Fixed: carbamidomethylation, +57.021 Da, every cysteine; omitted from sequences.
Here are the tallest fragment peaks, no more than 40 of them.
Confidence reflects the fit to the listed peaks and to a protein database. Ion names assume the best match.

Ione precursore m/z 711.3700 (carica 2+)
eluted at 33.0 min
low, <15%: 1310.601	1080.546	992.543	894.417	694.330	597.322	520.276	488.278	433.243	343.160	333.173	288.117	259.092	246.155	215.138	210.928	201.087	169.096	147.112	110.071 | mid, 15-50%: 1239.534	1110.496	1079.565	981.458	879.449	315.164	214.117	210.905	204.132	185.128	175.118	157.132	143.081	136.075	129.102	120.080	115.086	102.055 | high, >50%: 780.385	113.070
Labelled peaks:
147.11,y1 +K
433.24,y5
520.28,y6 +S
780.39,y8 +PY
879.45,y9 +V
992.54,y10 +I
1079.57,y11 +S
143.08,b2 +AA
214.12,b3 +A
343.16,b4 +E
129.10,y1-H2O
115.09,a2
315.16,a4
288.12,int. AES
102.06,imm E
136.08,imm Y
What it could be:
  AAAESIVPYSSGAAK 0.99
Calculated mass: 1420.7198 Da
Precursor error: +4.0 ppm
Share of listed intensity explained: 47%
Observed mass: 1420.725 Da

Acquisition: Digestion: trypsin. The experiment used Q Exactive HF-X as its mass spectrometer.